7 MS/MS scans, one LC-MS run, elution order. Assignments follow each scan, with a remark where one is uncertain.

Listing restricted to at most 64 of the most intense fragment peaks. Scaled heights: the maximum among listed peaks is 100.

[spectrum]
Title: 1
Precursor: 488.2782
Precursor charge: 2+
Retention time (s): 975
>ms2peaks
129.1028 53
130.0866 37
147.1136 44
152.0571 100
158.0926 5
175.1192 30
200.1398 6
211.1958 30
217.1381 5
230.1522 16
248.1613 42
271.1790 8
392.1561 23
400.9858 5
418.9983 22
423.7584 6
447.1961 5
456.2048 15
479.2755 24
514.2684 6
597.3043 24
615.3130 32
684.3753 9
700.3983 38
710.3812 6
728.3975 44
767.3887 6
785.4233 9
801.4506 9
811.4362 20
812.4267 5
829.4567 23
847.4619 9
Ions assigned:
147.11: y1
248.16: y2
423.76: y7++
514.27: b4
615.31: b5
728.40: b6
129.10: y1-H2O
130.09: y1-NH3
230.15: y2-H2O
597.30: b5-H2O
710.38: b6-H2O
811.44: b7-H2O
812.43: b7-NH3
700.40: a6
479.28: precursor-H2O++
Possible sequences:
  EREVTLTK: 90%
Elemental formula: C41H74N12O15 | Monoisotopic mass: 974.5397 Da | Neutral mass: 974.542 Da | Order not shown by the fragments: R2-V4

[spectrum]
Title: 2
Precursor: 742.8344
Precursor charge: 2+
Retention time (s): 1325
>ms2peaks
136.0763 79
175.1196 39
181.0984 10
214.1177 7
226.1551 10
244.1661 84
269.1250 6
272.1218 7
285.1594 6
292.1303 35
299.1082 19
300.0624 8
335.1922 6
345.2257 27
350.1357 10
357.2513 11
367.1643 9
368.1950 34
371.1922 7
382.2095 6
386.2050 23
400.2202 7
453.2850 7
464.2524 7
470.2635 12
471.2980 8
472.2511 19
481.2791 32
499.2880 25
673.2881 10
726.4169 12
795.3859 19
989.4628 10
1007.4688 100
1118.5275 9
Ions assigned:
335.19: y3
472.25: y4
795.39: y6
1007.47: y8
350.14: b3
989.46: y8-H2O
673.29: internal PDWHH
136.08: Imm-Y
Possible sequences:
  ADYQPDWHHSTK: 90%
Elemental formula: C66H89N19O21 | Monoisotopic mass: 1483.6480 Da | Neutral mass: 1483.654 Da | Order not shown by the fragments: A1-Y3, P5-D6, W7-H8, S10-K12

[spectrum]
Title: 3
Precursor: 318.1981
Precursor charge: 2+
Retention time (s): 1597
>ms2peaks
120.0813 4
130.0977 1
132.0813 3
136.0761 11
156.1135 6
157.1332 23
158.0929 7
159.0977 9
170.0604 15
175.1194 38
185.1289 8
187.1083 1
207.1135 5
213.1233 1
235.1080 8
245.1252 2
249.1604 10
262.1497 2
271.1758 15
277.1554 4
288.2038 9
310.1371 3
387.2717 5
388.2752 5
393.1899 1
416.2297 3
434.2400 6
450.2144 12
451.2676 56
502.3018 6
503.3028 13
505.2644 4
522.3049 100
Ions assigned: no assignments
Possible sequences: unidentified
Neutral mass: 634.382 Da

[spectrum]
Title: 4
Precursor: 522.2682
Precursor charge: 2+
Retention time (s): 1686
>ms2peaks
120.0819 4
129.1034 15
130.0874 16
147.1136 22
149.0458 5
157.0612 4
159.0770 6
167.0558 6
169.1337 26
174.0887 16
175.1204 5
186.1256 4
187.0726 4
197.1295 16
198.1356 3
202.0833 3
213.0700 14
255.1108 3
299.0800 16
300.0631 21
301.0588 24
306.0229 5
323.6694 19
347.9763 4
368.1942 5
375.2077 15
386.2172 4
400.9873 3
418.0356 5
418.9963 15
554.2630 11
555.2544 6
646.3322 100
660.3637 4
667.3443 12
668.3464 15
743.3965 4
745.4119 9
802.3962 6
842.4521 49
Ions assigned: no assignments
Possible sequences: not identified
Neutral mass: 1042.522 Da

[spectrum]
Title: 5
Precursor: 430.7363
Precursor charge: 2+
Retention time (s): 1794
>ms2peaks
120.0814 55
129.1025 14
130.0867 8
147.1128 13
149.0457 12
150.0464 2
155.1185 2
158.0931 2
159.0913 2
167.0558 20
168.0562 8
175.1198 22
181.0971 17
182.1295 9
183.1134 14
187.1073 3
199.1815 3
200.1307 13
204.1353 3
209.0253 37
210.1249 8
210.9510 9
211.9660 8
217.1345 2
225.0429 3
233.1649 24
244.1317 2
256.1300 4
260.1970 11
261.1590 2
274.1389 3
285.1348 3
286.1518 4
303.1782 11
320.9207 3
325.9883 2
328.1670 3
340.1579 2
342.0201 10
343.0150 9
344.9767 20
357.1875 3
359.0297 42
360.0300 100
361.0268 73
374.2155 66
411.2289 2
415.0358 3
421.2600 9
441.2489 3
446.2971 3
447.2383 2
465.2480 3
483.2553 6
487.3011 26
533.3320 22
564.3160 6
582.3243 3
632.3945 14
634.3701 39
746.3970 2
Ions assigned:
175.12: y1
303.18: y2
374.22: y3
487.30: y4
634.37: y5
158.09: y1-NH3
286.15: y2-NH3
357.19: y3-NH3
120.08: Imm-F
Possible sequences:
  EPFIAQR: 90%
Elemental formula: C39H61N11O11 | Monoisotopic mass: 859.4552 Da | Neutral mass: 859.458 Da | Order not shown by the fragments: E1-P2

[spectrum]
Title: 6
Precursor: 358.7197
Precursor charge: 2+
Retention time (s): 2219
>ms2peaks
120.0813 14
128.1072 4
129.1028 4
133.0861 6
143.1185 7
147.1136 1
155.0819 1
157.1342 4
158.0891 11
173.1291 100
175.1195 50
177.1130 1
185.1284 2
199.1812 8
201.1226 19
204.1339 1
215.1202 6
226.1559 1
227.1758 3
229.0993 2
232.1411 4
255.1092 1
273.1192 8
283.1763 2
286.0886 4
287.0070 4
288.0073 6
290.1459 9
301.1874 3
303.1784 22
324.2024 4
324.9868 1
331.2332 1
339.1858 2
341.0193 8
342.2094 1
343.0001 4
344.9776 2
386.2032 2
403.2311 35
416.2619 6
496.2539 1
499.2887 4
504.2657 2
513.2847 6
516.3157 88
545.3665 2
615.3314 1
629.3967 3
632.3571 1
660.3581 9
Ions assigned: no assignments
Possible sequences: not identified
Neutral mass: 715.425 Da

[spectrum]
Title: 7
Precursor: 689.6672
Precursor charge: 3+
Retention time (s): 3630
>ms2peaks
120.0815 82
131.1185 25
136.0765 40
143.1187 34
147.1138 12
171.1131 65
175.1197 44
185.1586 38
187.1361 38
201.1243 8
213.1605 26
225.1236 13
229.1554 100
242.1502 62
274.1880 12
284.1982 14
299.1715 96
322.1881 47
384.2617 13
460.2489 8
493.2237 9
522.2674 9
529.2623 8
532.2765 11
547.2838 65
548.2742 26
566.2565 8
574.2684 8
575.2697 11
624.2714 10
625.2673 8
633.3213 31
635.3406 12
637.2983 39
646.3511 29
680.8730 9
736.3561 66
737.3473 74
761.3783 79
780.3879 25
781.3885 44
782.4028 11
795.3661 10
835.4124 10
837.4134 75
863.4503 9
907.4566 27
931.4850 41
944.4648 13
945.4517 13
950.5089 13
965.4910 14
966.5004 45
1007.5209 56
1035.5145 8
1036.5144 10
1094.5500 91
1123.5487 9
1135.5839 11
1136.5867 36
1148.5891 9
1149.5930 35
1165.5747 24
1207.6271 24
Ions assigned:
175.12: y1
460.25: y4
547.28: y5
646.35: y6
761.38: y7
931.49: y9
1135.58: y11
529.26: b6
120.08: Imm-F
Possible sequences:
  ASGEALMGSQGFGIDVSVADR: 90%
Elemental formula: C86H139N25O32S | Monoisotopic mass: 2065.9739 Da | Neutral mass: 2065.980 Da | Order not shown by the fragments: A1-L6, M7-Q10, G11-F12, G13-I14, V18-D20

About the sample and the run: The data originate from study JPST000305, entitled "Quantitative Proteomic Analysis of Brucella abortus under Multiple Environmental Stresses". Species of origin: Brucella abortus. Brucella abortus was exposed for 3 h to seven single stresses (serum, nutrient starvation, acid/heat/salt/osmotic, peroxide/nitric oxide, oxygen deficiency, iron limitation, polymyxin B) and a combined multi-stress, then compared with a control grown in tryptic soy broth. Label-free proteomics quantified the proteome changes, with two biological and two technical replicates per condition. Sample details: strain: 104-M; material: cells. Protease: trypsin. Instrument = Q Exactive.